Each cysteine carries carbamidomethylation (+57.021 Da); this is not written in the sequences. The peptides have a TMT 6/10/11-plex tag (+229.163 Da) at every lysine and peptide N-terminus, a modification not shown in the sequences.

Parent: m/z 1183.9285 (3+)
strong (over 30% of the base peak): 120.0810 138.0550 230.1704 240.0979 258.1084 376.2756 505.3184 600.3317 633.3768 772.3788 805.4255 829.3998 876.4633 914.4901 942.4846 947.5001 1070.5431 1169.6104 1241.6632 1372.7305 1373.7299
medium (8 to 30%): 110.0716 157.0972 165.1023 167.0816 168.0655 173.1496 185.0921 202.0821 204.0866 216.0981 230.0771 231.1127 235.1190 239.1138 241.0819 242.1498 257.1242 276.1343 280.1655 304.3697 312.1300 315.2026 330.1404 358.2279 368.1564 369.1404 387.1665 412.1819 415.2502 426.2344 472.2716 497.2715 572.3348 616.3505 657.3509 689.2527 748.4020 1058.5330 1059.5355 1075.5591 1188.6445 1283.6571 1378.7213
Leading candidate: QGGQGDGIQVNSQFQQEFPSLQAAGDQEK, 0.99
Chemical formula: C146[13C]8H239N41[15N]2O53
Monoisotopic mass: 3548.7537 Da
Matched intensity: 83%
Species: Homo sapiens
Neutral mass: 3548.764 Da
Order not fixed by the main ion series: S12-F18, P19-S20
Marked peaks: 376.2756: y1, 505.3184: y2, 633.3768: y3, 748.4020: y4, 805.4255: y5, 876.4633: y6, 947.5001: y7, 1075.5591: y8, 1188.6445: y9, 1372.7305: y11, 358.2279: b1, 415.2502: b2, 472.2716: b3, 600.3317: b4, 657.3509: b5, 772.3788: b6, 829.3998: b7, 942.4846: b8, 1070.5431: b9, 1169.6104: b10, 1283.6571: b11, 616.3505: y3-NH3, 1058.5330: y8-NH3, 572.3348: a4, 914.4901: a8, 157.0972: PS-CO internal, 167.0816: PS-H2O internal, 185.0921: PS internal, 202.0821: NS internal, 216.0981: SQ internal, 230.0771: GDG internal, 240.0979: QE-H2O internal, 242.1498: IQ internal, 257.1242: QQ internal, 258.1084: QE internal, 276.1343: QF internal, 312.1300: NSQ-H2O internal, 330.1404: NSQ internal, 426.2344: PSLQ internal, 497.2715: PSLQA internal, 120.0810: imm. F, 230.1704: tag ion, 1059.5355: y8-NH3 isotope, 1373.7299: y11 isotope

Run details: This one is from Homo sapiens. Experimental condition: run type: fraction series; material: cells; fraction: 3. Proteins were proteolysed with trypsin. Instrument: Q Exactive HF (fragmentation by HCD).